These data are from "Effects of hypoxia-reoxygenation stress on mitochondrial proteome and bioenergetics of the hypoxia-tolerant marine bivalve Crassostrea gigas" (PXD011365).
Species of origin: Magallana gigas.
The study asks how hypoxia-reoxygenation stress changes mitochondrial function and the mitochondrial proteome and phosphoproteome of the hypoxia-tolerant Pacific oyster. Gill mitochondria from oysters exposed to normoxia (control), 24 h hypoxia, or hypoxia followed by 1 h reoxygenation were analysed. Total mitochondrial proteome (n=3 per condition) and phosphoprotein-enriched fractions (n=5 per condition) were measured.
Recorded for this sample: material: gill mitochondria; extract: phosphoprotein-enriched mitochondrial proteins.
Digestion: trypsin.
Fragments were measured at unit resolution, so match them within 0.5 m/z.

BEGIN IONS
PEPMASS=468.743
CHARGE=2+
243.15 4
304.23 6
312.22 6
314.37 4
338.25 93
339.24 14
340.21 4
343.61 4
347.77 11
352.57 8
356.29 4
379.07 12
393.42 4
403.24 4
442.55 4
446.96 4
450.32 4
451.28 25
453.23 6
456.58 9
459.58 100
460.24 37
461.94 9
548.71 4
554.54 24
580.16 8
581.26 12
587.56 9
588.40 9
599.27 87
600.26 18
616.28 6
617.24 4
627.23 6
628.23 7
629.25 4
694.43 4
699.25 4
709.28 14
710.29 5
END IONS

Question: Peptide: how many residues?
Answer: It has 7 residues.

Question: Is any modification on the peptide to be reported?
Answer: Yes, it carries acetylation on the N-terminus.

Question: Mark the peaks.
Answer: 338.25 is y2, 453.23 is y3, 581.26 is y4, 694.43 is y5, 347.77 is y5(2+), 243.15 is b2, 356.29 is b3, 599.27 is b5, 459.58 is parent-H2O(2+), 600.26 is b5 M+1

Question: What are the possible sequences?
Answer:
* (+42.01)-AELKDYR (90%)

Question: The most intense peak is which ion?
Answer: The ion parent-H2O(2+) gives the peak at m/z 459.58; it corresponds to the whole peptide after loss of water.

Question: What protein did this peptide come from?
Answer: Large neutral amino acids transporter small subunit 2 (CGI_10026750, K1RCM5), residues 2 to 8; the same sequence is also encoded elsewhere (other genes: 1).

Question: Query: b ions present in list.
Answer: b2, b3 and b5.